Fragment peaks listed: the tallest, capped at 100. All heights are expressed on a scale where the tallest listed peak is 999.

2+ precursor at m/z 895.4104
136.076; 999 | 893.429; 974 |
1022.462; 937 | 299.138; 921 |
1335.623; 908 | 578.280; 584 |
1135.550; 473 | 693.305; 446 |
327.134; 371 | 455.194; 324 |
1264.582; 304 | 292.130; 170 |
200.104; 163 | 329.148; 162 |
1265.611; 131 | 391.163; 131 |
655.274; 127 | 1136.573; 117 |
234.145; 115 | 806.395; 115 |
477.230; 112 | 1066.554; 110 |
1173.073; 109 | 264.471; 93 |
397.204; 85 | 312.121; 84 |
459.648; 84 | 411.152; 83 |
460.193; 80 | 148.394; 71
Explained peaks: Y immonium 136.076 | int. QA 200.104 | y2 234.145 | int. YQ 292.130 | a2 299.138 | b2 327.134 | int. QAE 329.148 | b3 455.194 | y4 477.230 | y5 578.280 | b5 655.274 | y6 693.305 | y7 806.395 | y8 893.429 | y9 1022.462 | y10 1135.550 | y11 1264.582 | y12 1335.623
Suggested sequence: YYQAEIESIDTNESK (confident)
Elemental formula: C77H116N18O31
Monoisotopic mass: 1788.8054 Da
Mass error: +0.5 ppm
Backbone bonds with an ion: 11 of 14
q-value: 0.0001
Source protein: Transcriptional adapter 3-B (LOC113505629, A0A7E5WVB4)
Position in protein: 106-120
Protein's organism: Trichoplusia ni
Neutral mass: 1788.806 Da
Order taken from the database: N12-E13, S14-K15

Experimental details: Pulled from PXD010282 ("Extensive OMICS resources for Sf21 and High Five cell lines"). Species in the dataset: Spodoptera frugiperda and Trichoplusia ni. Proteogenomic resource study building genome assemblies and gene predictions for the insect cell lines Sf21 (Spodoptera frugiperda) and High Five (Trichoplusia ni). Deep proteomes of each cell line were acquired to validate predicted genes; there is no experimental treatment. Experimental condition: strain: High Five; material: cells; extract: tryptic peptides, high pH reversed-phase prefractionated; method: MaxQuant Andromeda peak list, HCD FTMS. The digest was prepared with trypsin. Fragment m/z values are singly charged equivalents where a charge could be assigned, and as recorded otherwise.